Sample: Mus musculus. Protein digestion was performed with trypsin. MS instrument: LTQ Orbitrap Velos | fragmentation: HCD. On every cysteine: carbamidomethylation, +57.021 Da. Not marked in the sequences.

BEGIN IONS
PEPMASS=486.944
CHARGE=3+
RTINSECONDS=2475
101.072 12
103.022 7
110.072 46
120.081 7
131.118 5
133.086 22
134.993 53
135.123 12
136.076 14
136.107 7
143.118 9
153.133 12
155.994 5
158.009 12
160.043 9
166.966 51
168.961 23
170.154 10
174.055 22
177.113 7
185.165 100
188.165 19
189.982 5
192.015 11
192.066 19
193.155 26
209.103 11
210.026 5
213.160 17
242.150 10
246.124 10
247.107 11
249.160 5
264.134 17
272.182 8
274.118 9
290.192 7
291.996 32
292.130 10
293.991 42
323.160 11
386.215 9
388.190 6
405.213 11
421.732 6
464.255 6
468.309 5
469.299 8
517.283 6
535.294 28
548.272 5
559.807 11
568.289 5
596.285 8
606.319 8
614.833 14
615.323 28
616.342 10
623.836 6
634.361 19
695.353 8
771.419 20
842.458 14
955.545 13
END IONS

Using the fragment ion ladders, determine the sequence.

A neutral mass of 1457.810 Da follows from the precursor at m/z 486.944 with charge 3+.

y series, C-terminal end first, starting from the mass of water plus a proton (19.018):
y1 153.133: +134.115 = K(+6.02)
y2 290.192: +137.059 = H
y4 464.255: +174.063 = a gap consistent with S + S
y5 535.294: +71.039 = A
y6 634.361: +99.067 = V
y7 771.419: +137.058 = H
y8 842.458: +71.039 = A
y9 955.545: +113.087 = L/I
Spacing between the final y ion and MH+: 503.27 = a gap, left open

Together the steps give [503.27 Da]LAHVA[174.063 Da]HK[Label:13C(6)], with each open stretch written as its mass. L stands for leucine or isoleucine, which have the same mass.

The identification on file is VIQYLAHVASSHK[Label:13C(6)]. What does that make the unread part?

503.27: VIQY, 503.274 by calculation
174.063: SS, 174.064 by calculation
Peptide mass: 1457.809 Da (calculated).

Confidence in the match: 99%
Interpreted peaks: 185.165 a2, 110.072 immonium H, 615.323 y11-NH3++, 535.294 y5, 771.419 y7, 634.361 y6, 213.160 b2, 842.458 y8, 614.833 y11-H2O++, 136.076 immonium Y, 955.545 y9, 153.133 y1, 101.072 immonium Q, 135.123 y1-H2O, 405.213 internal-IQY, 559.807 y10++, 386.215 y7++, 272.182 y2-H2O, 290.192 y2, 136.107 y1-NH3, 517.283 y5-H2O, 464.255 y4, 421.732 y8++, 623.836 y11++